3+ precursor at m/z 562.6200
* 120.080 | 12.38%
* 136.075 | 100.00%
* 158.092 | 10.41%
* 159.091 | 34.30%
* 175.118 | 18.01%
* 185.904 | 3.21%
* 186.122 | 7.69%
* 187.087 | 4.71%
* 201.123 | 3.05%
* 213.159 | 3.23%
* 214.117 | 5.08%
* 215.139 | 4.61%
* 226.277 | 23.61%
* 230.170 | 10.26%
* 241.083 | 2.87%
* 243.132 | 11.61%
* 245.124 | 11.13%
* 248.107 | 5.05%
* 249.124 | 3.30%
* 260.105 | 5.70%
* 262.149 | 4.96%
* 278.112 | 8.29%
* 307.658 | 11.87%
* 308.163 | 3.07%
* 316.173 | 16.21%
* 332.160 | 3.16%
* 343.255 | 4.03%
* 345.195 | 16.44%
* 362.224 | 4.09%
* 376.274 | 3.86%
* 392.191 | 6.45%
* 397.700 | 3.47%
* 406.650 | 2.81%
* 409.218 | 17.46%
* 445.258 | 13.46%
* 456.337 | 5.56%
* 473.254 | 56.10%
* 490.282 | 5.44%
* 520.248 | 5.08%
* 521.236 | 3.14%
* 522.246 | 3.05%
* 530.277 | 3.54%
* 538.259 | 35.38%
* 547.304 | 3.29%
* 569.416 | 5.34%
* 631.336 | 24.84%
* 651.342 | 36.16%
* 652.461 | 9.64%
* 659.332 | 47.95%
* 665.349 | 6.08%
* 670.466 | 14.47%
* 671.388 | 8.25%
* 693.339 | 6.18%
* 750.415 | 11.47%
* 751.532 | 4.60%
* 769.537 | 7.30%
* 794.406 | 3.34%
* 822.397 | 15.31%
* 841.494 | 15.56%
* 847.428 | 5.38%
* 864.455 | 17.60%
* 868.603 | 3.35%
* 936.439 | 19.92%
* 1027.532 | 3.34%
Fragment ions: y1 +R (175.118) | y2 +S (262.149) | y3 +F (409.218) | y4 +E (538.259) | y5 +L (651.342) | y6 +V (750.415) | y7 +N (864.455) | b1 +(+229.16)-D (345.195) | b2 +Q (473.254) | b3 +W (659.332) | b4 +Y (822.397) | b5 +N (936.439) | y1-NH3 (158.092) | y2-NH3 (245.124) | y3-NH3 (392.191) | y4-H2O (520.248) | y4-NH3 (521.236) | y7-NH3 (847.428) | a2 (445.258) | a3 (631.336) | a4 (794.406) | internal NV-CO (186.122) | internal VL (213.159) | internal NV (214.117) | internal LE-CO (215.139) | internal LE (243.132) | internal YN (278.112) | Imm-F (120.080) | Imm-Y (136.075) | Imm-W (159.091) | intact tag (230.170)
Interpretation: (+229.16)-DQWYNVLEFSR - 0.99
Modifications: a TMT 6/10/11-plex tag on the N-terminus
Elemental formula: C75[13C]4H113N18[15N]O22
Mass error: -1.8 ppm
Protein match: DCN1-like protein 5 (DCUN1D5, Q9BTE7)
Protein's organism: Homo sapiens
Neutral mass: 1684.838 Da
Residues whose order the peaks leave open: none

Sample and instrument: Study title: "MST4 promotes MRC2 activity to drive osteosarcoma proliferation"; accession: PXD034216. The sample derives from Homo sapiens. Sample conditions: strain: SaOS-2; material: osteosarcoma cells; tmt mix: MST4 overexpression and empty vector control, three replicates each. Digestion enzyme: trypsin. Recorded with HCD fragmentation (instrument: Orbitrap Fusion).